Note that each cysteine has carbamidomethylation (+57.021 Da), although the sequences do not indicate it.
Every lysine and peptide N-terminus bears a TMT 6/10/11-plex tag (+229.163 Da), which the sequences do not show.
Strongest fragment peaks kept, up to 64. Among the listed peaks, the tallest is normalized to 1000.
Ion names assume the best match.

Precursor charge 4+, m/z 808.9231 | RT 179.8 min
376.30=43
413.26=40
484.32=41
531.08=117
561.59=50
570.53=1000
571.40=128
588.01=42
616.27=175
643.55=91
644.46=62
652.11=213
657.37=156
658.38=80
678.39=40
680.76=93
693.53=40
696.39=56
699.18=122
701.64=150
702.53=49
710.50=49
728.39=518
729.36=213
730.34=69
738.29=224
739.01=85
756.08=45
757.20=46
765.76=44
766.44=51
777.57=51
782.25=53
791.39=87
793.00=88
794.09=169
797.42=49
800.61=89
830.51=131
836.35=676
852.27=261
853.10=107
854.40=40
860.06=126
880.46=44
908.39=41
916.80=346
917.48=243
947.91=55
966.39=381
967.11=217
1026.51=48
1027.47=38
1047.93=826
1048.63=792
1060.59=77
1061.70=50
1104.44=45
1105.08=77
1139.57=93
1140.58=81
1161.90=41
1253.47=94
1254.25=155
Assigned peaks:
570.53,b10(2+)
1047.93,y19(2+)
728.39,b6
966.39,y18(2+)
916.80,y17(2+)
852.27,y16(2+)
738.29,y14(2+)
729.36,b6 M+1
657.37,b5
531.08,y10(2+)
1253.47,y23(2+)
1139.57,b10
791.39,y7
1140.58,b10 M+1
658.38,b5 M+1
1060.59,y10
1061.70,y10 M+1
710.50,b6-H2O
1026.51,b9
484.32,y4
678.39,y6
1027.47,b9 M+1
Proposed peptides:
#1 GSPGEAPSNIYVEVEDEGLPATLGHPVLR (almost certain)
Mods: only the fixed ones
Theoretical neutral mass: 3231.6615 Da
Cleavages seen: 12 of 28
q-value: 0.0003
Source protein: SH2 domain-containing protein 2A (SH2D2A, Q9NP31)
Residues: 295-323
Order taken from the database: G1-E5, P7-N9, V14-E15, D16-L19, P20-T22, G24-H25, P26-R29

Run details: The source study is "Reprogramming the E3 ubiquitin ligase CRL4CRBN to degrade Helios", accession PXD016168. The analysed material came from Homo sapiens. Experimental condition: run type: fraction series; strain: Jurkat; material: cells; health: T-cell acute lymphoblastic leukemia cell line; time: 4 hours; tmt channels: vehicle (DMSO) x3, ALV1 1 µM, ALV2 1 µM; fraction: 7. The digest was prepared with trypsin. Fragmentation by CID; spectra measured on Orbitrap Fusion Lumos. Fragment m/z values are accurate only to about 0.5.